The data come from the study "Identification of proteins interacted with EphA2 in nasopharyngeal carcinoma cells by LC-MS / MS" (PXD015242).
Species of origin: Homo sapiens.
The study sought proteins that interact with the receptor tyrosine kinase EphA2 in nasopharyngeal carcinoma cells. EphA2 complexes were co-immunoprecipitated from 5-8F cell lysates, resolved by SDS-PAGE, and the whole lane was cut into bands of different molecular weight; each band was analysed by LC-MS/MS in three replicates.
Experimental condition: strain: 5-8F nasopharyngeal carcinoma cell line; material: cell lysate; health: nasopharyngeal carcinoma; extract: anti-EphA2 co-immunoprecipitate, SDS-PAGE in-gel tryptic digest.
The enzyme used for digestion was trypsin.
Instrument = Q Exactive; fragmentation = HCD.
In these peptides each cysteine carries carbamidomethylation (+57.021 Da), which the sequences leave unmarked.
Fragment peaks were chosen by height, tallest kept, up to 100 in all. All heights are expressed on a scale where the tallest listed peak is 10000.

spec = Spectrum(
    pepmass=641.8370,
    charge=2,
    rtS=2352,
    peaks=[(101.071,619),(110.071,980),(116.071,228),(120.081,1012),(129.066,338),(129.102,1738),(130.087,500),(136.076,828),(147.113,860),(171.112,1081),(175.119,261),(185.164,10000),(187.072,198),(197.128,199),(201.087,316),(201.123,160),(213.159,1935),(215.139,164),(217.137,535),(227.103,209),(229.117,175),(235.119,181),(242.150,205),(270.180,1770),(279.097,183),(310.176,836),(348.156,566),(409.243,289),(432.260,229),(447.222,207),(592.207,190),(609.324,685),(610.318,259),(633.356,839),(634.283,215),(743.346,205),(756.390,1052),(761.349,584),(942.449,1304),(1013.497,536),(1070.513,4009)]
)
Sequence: VIGAGEFGE[+14.0157]VYK
How sure: 0.90
Alternative assignments: none
Mods: methylation on E9
Formula: C60H91N13O18
Theoretical neutral mass: 1281.6605 Da
Error: -0.8 ppm
Intensity explained: 84%
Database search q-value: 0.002
Measured neutral mass: 1281.659 Da
Peaks accounted for:
| m/z | ion |
|---|---|
| 147.113 | y1 +K |
| 310.176 | y2 +Y |
| 409.243 | y3 +V |
| 609.324 | y5 +GE[+14.0157] |
| 756.390 | y6 +F |
| 942.449 | y8 +GE |
| 1013.497 | y9 +A |
| 1070.513 | y10 +G |
| 213.159 | b2 +VI |
| 270.180 | b3 +G |
| 129.102 | y1-H2O |
| 130.087 | y1-NH3 |
| 185.164 | a2 |
| 101.071 | int GA-CO |
| 129.066 | int GA |
| 171.112 | int IG |
| 187.072 | int GE |
| 201.087 | int GE[+14.0157] |
| 242.150 | int IGA |
| 348.156 | int FGE[+14.0157] |
| 447.222 | int FGE[+14.0157]V |
| 120.081 | F immonium |
| 136.076 | Y immonium |